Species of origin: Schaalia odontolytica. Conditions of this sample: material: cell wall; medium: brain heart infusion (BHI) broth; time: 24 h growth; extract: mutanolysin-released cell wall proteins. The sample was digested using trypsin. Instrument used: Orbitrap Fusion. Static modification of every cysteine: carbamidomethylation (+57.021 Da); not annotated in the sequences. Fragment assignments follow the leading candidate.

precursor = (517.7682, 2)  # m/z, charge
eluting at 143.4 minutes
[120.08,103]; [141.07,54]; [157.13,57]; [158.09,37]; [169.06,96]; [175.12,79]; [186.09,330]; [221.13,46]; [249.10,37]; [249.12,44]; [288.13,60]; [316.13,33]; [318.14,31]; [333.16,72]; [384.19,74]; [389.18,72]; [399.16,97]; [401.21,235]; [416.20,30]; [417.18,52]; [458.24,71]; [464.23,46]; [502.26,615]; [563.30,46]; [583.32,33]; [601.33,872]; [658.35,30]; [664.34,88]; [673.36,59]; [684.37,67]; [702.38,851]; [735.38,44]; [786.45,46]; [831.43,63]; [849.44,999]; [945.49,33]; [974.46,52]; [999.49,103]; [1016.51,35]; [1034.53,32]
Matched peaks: 175.12: y1+ +R, 401.21: y3+ +PE, 502.26: y4+ +T, 601.33: y5+ +V, 702.38: y6+ +T, 849.44: y7+ +F, 186.09: b2+ +AN, 333.16: b3+ +F, 384.19: y3-NH3+, 583.32: y5-H2O+, 684.37: y6-H2O+, 831.43: y7-H2O+, 169.06: b2-NH3+, 316.13: b3-NH3+, 417.18: b4-NH3+, 158.09: a2+, 221.13: int. FT-CO, 249.12: int. FT, 120.08: Imm-F
Possible identities:
1) ANFTVTPER - 99%
Modifications: none | Chemical formula: C45H71N13O15 | Precursor error: +2.5 ppm | Bonds covered: 6 of 8 | Measured neutral mass: 1033.522 Da | Order not fixed by the main ion series: A1-N2, P7-E8